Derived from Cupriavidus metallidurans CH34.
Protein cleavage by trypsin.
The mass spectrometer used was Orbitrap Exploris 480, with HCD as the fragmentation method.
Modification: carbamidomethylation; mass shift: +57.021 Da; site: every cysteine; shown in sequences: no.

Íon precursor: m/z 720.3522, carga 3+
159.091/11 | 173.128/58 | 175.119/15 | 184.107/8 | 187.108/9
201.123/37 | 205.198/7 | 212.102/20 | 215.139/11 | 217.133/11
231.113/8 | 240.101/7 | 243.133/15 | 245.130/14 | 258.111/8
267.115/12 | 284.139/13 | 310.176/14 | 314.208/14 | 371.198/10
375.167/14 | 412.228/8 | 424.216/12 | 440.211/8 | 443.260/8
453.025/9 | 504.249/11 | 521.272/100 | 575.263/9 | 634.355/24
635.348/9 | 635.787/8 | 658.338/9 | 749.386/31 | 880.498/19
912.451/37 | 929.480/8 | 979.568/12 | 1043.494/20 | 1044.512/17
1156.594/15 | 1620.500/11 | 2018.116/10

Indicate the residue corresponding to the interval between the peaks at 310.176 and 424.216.
With a residue mass of 114.043, asparagine (N) matches the gap of 114.040.

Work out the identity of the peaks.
{"y2 +YK": 310.176, "y3 +N": 424.216, "y4 +P": 521.272, "y5 +L": 634.355, "y6 +D": 749.386, "y7 +Y": 912.451, "y8 +M": 1043.494, "b2 +SI": 201.123, "b3 +L": 314.208, "b6 +EQS": 658.338, "y4-NH3": 504.249, "a2": 173.128, "int(PN-CO)": 184.107, "int(PN)": 212.102, "int(LE-CO)": 215.139, "int(LE)": 243.133, "int(LM)": 245.130, "int(EQ)": 258.111, "int(PNY)": 375.167, "int(DLPN)": 440.211}

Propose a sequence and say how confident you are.
SILEQSLMDVMYDLPNYK
Confidence: 99%

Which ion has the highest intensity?
The m/z 521.272 peak is y4, meaning the last 4 residues (PNYK), charge 1+.

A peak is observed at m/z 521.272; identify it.
The ion y4 accounts for m/z 521.272: the last 4 residues (PNYK), charge 1+.

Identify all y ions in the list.
y2, y3, y4, y5, y6, y7 and y8.

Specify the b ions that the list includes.
b2, b3 and b6.